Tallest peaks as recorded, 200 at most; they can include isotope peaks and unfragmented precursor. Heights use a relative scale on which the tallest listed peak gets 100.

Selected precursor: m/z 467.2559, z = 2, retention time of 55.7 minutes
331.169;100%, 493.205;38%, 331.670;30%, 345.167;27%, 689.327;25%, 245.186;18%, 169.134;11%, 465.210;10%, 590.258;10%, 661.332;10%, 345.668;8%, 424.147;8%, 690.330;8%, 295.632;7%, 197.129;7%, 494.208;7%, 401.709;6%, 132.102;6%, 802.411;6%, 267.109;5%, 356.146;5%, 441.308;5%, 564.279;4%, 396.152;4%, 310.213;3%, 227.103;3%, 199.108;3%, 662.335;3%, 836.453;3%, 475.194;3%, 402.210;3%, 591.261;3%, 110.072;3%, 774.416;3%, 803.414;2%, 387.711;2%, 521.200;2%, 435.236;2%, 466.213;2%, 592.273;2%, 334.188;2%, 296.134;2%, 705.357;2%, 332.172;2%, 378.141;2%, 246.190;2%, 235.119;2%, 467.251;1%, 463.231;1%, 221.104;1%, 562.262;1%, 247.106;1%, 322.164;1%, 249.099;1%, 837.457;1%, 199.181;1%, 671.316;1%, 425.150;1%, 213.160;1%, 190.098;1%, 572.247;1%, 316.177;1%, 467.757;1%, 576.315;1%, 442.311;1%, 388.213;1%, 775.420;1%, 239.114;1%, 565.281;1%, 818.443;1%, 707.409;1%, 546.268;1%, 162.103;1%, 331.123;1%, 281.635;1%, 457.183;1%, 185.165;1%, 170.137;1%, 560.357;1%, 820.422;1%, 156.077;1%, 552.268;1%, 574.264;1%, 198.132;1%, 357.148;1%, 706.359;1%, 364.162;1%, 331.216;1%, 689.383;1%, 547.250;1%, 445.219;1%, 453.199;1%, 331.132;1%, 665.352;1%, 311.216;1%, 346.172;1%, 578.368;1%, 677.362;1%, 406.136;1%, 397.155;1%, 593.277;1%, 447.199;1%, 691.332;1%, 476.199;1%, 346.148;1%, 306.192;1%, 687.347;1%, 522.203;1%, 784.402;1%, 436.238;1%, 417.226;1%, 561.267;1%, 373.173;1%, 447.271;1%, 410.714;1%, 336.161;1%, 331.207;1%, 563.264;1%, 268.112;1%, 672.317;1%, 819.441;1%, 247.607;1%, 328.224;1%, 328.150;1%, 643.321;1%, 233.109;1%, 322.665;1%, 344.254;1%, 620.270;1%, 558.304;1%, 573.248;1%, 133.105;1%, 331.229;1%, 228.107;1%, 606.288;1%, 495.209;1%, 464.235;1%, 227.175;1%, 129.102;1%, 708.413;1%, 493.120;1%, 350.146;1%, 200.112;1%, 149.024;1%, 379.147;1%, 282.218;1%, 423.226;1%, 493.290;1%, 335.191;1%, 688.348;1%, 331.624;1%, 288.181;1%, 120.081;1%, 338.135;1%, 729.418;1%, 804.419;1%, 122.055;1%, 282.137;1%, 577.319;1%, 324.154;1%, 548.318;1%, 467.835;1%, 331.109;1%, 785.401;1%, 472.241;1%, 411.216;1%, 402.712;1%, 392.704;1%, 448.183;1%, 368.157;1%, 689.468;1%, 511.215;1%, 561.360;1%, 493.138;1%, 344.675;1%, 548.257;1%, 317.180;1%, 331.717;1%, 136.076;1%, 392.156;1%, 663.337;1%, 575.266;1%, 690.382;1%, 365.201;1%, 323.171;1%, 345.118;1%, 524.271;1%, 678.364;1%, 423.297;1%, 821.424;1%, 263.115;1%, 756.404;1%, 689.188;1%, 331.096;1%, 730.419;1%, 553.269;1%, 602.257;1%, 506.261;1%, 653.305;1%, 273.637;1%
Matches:
1. PEEHPVLL, confident, 99%
PTMs: none
Formula: C43H68N10O13
Intensity explained: 60%
Bond coverage: 7 of 7
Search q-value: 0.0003
Order not shown by the fragments: none
Peak assignments: 110.072 imm H; 132.102 y1+; 133.105 y1+ isotope; 169.134 internal PV-CO; 170.137 internal PV-CO isotope; 185.165 internal VL-CO; 197.129 internal PV; 198.132 internal PV isotope; 199.108 a2+; 200.112 a2+ isotope; 213.160 internal VL; 227.103 b2+; 227.175 y2-H2O+; 228.107 b2+ isotope; 235.119 internal HP; 239.114 internal EH-CO; 245.186 y2+; 246.190 y2+ isotope; 247.106 b4++; 247.607 b4++ isotope; 249.099 internal EH-H2O; 267.109 internal EH; 268.112 internal EH isotope; 295.632 b5++; 296.134 b5++ isotope; 310.213 internal PVL; 311.216 internal PVL isotope; 328.150 a3+; 334.188 internal HPV; 335.191 internal HPV isotope; 336.161 b6-H2O++; 338.135 b3-H2O+; 344.254 y3+; 345.167 b6++; 345.668 b6++ isotope; 346.172 b6++ 2nd isotope; 356.146 b3+; 357.148 b3+ isotope; 364.162 internal EHP; 378.141 internal EEH-H2O; 379.147 internal EEH-H2O isotope; 392.704 b7-H2O++; 396.152 internal EEH; 397.155 internal EEH isotope; 401.709 b7++; 402.210 b7++ isotope; 402.712 b7++ 2nd isotope; 423.297 y4-H2O+; 441.308 y4+; 442.311 y4+ isotope; 447.271 internal HPVL; 463.231 internal EHPV; 464.235 internal EHPV isotope; 465.210 a4+; 466.213 a4+ isotope; 475.194 b4-H2O+; 476.199 b4-H2O+ isotope; 493.205 b4+; 494.208 b4+ isotope; 495.209 b4+ 2nd isotope; 562.262 a5+; 563.264 a5+ isotope; 572.247 b5-H2O+; 573.248 b5-H2O+ isotope; 578.368 y5+; 590.258 b5+; 591.261 b5+ isotope; 661.332 a6+; 662.335 a6+ isotope; 663.337 a6+ 2nd isotope; 671.316 b6-H2O+; 672.317 b6-H2O+ isotope; 689.327 b6+; 690.330 b6+ isotope; 691.332 b6+ 2nd isotope; 707.409 y6+; 708.413 y6+ isotope; 774.416 a7+; 775.420 a7+ isotope; 784.402 b7-H2O+; 785.401 b7-H2O+ isotope; 802.411 b7+; 803.414 b7+ isotope; 804.419 b7+ 2nd isotope; 818.443 y7-H2O+; 819.441 y7-H2O+ isotope; 836.453 y7+; 837.457 y7+ isotope

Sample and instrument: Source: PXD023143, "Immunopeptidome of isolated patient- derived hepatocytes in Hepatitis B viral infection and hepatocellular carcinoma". Source organism: Homo sapiens. The sample: extract: HLA-I bound peptides (immunoprecipitation). Proteolytic digestion was not part of the sample preparation. Fragmentation was carried out by HCD, with Orbitrap Fusion Lumos as the instrument.